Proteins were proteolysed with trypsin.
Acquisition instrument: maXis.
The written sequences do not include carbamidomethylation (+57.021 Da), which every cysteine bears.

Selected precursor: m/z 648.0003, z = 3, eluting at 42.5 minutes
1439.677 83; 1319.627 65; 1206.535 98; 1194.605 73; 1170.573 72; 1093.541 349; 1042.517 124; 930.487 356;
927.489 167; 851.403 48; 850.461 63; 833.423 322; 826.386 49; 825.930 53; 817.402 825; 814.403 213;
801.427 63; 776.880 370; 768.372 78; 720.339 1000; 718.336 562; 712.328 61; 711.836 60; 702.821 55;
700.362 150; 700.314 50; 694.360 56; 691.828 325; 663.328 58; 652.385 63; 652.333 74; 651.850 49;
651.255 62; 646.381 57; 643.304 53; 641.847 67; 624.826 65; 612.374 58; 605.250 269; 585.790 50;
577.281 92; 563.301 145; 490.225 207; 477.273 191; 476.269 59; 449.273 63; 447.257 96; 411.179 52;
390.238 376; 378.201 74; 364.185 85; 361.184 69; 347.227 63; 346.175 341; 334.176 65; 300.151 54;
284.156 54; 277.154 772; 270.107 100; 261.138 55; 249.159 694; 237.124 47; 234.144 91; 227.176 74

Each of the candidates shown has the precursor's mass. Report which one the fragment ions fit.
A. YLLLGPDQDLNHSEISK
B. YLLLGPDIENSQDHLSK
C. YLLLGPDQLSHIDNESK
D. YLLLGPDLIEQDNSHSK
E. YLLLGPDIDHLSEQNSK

Best fit: A
Ion matches (b and y): 18 for A, 14 for B, 12 for C, 11 for D and 11 for E.

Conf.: high, 99%
What each peak is: 720.339 y_13^2+, 277.154 b_2, 249.159 a_2, 390.238 b_3, 776.880 y_14^2+, 691.828 y_12^2+, 833.423 y_15^2+, 814.403 y_7, 927.489 y_8, 700.362 y_6, 563.301 y_5, 1042.517 y_9, 270.107 internal-GPD, 577.281 y_10-NH3^2+, 234.144 y_2, 1439.677 y_13, 768.372 y_14-NH3^2+, 227.176 internal-LL, 1170.573 y_10, 347.227 y_3, 711.836 y_13-NH3^2+, 476.269 y_4, 643.304 y_11^2+, 585.790 y_10^2+